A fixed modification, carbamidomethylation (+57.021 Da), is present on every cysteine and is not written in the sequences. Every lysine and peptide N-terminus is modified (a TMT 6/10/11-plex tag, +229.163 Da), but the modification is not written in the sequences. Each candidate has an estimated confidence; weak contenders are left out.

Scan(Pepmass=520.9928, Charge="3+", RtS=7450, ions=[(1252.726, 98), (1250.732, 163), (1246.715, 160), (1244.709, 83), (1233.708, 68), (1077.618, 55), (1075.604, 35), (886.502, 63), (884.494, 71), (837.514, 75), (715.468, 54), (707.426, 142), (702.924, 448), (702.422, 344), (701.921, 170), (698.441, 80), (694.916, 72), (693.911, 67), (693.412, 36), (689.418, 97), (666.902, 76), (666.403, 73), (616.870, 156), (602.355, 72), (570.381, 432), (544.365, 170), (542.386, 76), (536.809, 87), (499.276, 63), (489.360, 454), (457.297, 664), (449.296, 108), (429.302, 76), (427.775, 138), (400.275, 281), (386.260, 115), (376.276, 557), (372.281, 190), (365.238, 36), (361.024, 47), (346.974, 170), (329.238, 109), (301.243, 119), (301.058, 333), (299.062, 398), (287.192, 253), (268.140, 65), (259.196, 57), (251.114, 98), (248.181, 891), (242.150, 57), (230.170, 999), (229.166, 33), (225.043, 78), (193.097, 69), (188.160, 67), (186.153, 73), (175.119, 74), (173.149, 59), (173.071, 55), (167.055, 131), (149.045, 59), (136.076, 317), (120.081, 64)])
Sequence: VGAIQRW[Dioxidation]LK
Certainty: high
Chemical formula: C66[13C]8H123N17[15N]2O17
Theoretical neutral mass: 1559.9553 Da
Precursor mass error: +0.8 ppm
Bond coverage: 8 of 8
Residues whose order the peaks leave open: none
Annotated peaks: 230.170 is tag ion | 242.150 is int(GAI) | 301.243 is a1 | 329.238 is b1 | 376.276 is y1 | 386.260 is b2 | 427.775 is b6++ | 429.302 is a3 | 457.297 is b3 | 489.360 is y2 | 536.809 is b7++ | 542.386 is a4 | 570.381 is b4 | 616.870 is y8++ | 689.418 is y3-H2O | 698.441 is b5 | 707.426 is y3 | 837.514 is b6-NH3

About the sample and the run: Derived from Homo sapiens. Experimental condition: material: lung tissue; clinical group: never-smoker lung adenocarcinoma without EGFR or ALK alteration; extract: tryptic peptides, high-pH reversed-phase fraction, global proteome; fraction: 1. Protease for the digest: trypsin. Note that the data were acquired on Q Exactive with HCD fragmentation.